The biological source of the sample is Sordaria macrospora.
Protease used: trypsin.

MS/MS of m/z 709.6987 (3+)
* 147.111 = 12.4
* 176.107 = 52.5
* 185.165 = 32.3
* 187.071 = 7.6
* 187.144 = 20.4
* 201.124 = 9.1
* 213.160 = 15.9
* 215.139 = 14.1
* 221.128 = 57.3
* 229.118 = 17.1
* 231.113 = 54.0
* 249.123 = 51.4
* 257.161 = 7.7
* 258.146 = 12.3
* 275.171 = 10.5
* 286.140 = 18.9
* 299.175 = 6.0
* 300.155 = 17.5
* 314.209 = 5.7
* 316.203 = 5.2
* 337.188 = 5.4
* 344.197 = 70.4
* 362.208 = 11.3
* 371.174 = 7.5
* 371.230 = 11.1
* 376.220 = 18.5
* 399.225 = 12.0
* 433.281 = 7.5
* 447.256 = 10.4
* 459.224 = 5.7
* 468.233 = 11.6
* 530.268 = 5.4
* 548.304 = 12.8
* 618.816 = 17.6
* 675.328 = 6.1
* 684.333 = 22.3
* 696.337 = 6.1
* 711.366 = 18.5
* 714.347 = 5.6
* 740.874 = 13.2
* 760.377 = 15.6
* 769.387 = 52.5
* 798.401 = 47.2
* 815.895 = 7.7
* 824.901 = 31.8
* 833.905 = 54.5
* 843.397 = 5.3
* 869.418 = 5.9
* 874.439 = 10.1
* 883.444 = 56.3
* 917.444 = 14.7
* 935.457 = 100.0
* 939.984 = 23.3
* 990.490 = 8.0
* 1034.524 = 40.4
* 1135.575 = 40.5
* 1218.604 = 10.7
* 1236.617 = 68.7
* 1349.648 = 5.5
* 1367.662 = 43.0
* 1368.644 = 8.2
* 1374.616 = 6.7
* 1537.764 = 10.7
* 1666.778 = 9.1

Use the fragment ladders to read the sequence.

Converting the precursor at m/z 709.6987 (3+) to neutral mass gives 2126.074 Da.

y ions read from the C-terminal end; the starting point is water plus a proton (19.018):
y1 147.111: +128.093 = K
y2 275.171: +128.060 = Q
y3 376.220: +101.049 = T
y4 447.256: +71.036 = A
y5 548.304: +101.048 = T
y6 711.366: +163.062 = Y
y7 798.401: +87.035 = S
y8 935.457: +137.056 = H
y9 1034.524: +99.067 = V
y10 1135.575: +101.051 = T
y11 1236.617: +101.042 = T
y12 1367.662: +131.045 = M
y14 1537.764: +170.102 = a gap that could be A + V, or G + L/I
From the final y ion to the whole peptide (MH+): 589.32 = a gap, not read here

b series, N-terminal residue first, counted from a proton (1.007):
b2 249.123: +248.116 = a gap that could be F + T
b3 362.208: +113.085 = L/I

Across the two ladders, b 362.208 to the complement of y 1537.764: 228.12 = a gap that could be D + L/I, or E + V

What the steps support is (248.116 Da)L(228.12 Da)(170.102 Da)MTTVHSYTATQK; they leave the rest open. Any L could be I.

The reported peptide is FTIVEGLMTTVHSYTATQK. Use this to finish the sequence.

The gap of 248.116 is FT, calculated 248.116.
The gap of 228.12 is VE, calculated 228.111.
The gap of 170.102 is GL, calculated 170.106.
The peptide's calculated mass is 2126.072 Da.

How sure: 0.99
Assignments:
147.111 y1
185.165 int. IV-CO
187.071 int. EG
187.144 int. TI-CO
201.124 int. TV
213.160 int. IV
215.139 int. TI
221.128 a2
229.118 int. VE
231.113 b2-H2O
249.123 b2
257.161 y2-H2O
258.146 y2-NH3
275.171 y2
286.140 int. VEG
300.155 int. EGL
314.209 int. TIV
344.197 b3-H2O
362.208 b3
376.220 y3
399.225 int. IVEG
447.256 y4
459.224 y8-H2O++
468.233 y8++
548.304 y5
618.816 y11++
675.328 y12-H2O++
684.333 y12++
711.366 y6
740.874 y13++
760.377 y14-H2O++
769.387 y14++
798.401 y7
824.901 y15-H2O++
833.905 y15++
874.439 y16-H2O++
883.444 y16++
917.444 y8-H2O
935.457 y8
939.984 y17++
1034.524 y9
1135.575 y10
1218.604 y11-H2O
1236.617 y11
1349.648 y12-H2O
1367.662 y12
1537.764 y14